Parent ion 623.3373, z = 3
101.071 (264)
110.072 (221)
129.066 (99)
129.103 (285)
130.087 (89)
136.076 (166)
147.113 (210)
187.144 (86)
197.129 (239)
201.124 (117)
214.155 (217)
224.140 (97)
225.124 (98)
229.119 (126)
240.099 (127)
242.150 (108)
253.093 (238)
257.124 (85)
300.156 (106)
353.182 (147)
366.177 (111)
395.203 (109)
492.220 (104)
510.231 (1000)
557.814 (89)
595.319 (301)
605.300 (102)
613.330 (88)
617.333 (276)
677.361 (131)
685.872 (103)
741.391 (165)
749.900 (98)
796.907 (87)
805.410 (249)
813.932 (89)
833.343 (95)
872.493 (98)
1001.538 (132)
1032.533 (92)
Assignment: QLQQQQLEALREQQK
P(correct): 0.99
Not ruled out: n/a
Molecular formula: C78H134N26O27
Calculated mass: 1866.9912 Da
Mass error: -0.6 ppm
Share of listed intensity explained: 47%
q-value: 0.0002
Order not shown by the fragments: Q1-L2, A9-Q14
What each peak is:
m/z 129.103: y1-H2O
m/z 617.333: parent-H2O+++
m/z 101.071: a1
m/z 805.410: y13-NH3++
m/z 214.155: a2
m/z 147.113: y1
m/z 741.391: y12-NH3++
m/z 353.182: b3-NH3
m/z 1001.538: y8
m/z 677.361: y11-NH3++
m/z 242.150: b2
m/z 685.872: y11++
m/z 872.493: y7
m/z 225.124: b2-NH3
m/z 749.900: y12++
m/z 224.140: b2-H2O
m/z 813.932: y13++
m/z 130.087: y1-NH3
m/z 557.814: y9++
m/z 613.330: y10-NH3++
m/z 257.124: QQ internal

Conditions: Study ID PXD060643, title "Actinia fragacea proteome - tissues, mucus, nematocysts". This sample is of Actinia fragacea origin. The sample: extract: SDT buffer protein extract, trypsin digest. Cleavage enzyme: trypsin. Acquisition details: instrument Q Exactive HF, fragmentation HCD.